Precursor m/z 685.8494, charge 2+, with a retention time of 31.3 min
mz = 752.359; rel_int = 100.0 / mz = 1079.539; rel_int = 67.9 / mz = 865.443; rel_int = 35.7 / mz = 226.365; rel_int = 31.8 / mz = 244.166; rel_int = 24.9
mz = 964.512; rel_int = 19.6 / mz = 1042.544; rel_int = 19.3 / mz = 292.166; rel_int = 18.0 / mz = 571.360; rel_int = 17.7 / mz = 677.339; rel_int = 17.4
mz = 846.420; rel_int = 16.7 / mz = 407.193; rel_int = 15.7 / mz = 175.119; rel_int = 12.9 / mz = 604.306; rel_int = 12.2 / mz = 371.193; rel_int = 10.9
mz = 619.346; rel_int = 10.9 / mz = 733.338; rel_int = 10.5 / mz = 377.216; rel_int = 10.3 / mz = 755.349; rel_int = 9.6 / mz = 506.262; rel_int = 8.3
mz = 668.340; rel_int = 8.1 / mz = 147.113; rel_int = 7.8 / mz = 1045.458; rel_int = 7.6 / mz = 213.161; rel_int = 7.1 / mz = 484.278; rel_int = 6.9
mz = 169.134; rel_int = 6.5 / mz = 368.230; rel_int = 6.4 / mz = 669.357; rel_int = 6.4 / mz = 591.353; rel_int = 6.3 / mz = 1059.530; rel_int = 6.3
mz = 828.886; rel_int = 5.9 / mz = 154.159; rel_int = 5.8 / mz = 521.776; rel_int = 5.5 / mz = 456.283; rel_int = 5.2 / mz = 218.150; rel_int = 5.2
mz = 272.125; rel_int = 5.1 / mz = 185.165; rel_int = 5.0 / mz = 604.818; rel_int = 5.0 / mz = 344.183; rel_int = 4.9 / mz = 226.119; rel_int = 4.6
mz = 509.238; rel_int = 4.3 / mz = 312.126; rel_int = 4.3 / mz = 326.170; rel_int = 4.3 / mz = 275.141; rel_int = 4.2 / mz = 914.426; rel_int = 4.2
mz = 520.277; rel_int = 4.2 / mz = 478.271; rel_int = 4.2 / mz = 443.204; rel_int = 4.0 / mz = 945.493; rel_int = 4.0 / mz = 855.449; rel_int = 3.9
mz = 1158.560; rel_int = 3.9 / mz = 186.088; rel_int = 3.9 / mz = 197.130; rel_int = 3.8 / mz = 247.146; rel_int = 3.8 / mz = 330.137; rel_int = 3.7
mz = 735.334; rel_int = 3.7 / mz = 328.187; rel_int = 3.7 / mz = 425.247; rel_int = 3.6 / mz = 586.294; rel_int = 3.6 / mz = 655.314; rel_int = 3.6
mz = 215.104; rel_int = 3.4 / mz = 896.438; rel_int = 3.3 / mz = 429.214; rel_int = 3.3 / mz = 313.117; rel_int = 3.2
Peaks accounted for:
ion	m/z
y1 +R	175.119
y3 +TT	377.216
y6 +PYD	752.359
y7 +L	865.443
y8 +V	964.512
y9 +D	1079.539
b2 +YK	292.166
b3 +D	407.193
b4 +V	506.262
b5 +L	619.346
y6-NH3	735.334
b2-NH3	275.141
a5	591.353
precursor-NH3^2	677.339
internal VL-CO	185.165
internal VL	213.161
internal DV	215.104
internal DVL	328.187
internal KDVL	456.283
Best candidate: YKDVLPYDTTR (99%)
Mods: none; Elemental formula: C62H95N15O20; Error: -2.6 ppm; Intensity explained: 52%; Cleavages seen: 6 of 10; From protein: Tyrosine-protein phosphatase non-receptor type 3 (PTPN3, P26045); Protein positions: 676-686; Species: Homo sapiens; Precursor neutral mass: 1369.684 Da; Stretches of unproven order: Y1-K2, P6-D8
Probably mixed in: QGGSPVIEGVDDAK (2+), giving y1 147.113, b2 186.088, y2 218.150, y7 733.338, y8 846.420, y9 945.493, y10 1042.544

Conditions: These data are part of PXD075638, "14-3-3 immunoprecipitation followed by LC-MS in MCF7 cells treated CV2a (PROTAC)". Taxon: Homo sapiens. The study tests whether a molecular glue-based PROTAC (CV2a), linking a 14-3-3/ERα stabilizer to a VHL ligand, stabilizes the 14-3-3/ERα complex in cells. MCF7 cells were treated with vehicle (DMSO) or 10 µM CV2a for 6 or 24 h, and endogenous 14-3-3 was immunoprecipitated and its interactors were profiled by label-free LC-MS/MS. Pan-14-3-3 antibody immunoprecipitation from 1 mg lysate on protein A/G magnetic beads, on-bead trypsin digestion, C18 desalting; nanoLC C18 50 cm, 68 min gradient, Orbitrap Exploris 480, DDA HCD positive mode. Sample details: strain: MCF7; material: cells; extract: pan-14-3-3 immunoprecipitation. Proteolytic enzyme: trypsin. Instrument used: Orbitrap Exploris 480. Fragmentation used: HCD.